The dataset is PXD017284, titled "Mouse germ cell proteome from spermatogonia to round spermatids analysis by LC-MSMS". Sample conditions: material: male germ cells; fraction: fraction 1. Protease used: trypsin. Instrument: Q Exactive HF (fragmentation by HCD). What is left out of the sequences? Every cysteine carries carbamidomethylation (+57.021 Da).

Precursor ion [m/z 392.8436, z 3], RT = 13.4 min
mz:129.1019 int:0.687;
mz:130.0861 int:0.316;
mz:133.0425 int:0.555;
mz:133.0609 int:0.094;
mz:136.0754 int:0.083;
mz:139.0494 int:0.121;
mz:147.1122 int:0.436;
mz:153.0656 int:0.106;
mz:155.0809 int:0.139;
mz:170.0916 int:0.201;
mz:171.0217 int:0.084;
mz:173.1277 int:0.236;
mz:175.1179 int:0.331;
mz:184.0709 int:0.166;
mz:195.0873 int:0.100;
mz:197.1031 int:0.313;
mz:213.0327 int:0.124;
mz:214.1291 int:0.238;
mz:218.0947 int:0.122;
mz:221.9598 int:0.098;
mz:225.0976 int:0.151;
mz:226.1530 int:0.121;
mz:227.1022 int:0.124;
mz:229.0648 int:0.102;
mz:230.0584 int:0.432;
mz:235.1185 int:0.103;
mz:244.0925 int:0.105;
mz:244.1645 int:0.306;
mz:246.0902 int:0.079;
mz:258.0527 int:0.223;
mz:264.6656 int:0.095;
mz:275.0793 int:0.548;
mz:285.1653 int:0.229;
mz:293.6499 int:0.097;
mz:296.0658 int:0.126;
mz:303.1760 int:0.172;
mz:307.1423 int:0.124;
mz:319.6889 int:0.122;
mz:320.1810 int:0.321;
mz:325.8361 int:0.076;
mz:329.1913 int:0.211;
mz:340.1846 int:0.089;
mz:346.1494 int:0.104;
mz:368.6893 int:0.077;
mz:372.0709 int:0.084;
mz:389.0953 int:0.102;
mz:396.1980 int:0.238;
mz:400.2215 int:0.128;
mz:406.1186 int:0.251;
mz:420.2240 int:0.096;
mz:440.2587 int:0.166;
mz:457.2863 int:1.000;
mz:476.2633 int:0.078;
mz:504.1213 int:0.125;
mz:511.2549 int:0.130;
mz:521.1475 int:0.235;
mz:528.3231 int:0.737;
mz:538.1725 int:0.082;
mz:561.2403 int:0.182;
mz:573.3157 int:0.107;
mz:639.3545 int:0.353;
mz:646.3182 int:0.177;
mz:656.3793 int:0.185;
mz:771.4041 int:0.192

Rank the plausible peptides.
1. CNMDQAGRPK	99%

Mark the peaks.
147.11 = y1; 244.16 = y2; 457.29 = y4; 528.32 = y5; 264.67 = y5²⁺; 656.38 = y6; 771.40 = y7; 275.08 = b2; 406.12 = b3; 521.15 = b4; 129.10 = y1-H2O; 130.09 = y1-NH3; 226.15 = y2-H2O; 440.26 = y4-NH3; 639.35 = y6-NH3; 320.18 = y6-NH3²⁺; 258.05 = b2-NH3; 389.10 = b3-NH3; 504.12 = b4-NH3; 133.04 = a1; 214.13 = int(GR); 218.09 = int(NM-CO); 244.09 = int(DQ); 246.09 = int(NM); 285.17 = int(AGR)

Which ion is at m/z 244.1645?
That's y2 at m/z 244.1645, in other words the last 2 residues (PK), charge 1+.

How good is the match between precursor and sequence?
The calculated m/z is 392.8465, so the error is -7.3 ppm.

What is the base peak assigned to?
It is y4 at m/z 457.2863: the last 4 residues (GRPK), charge 1+.

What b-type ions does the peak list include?
b2, b3 and b4.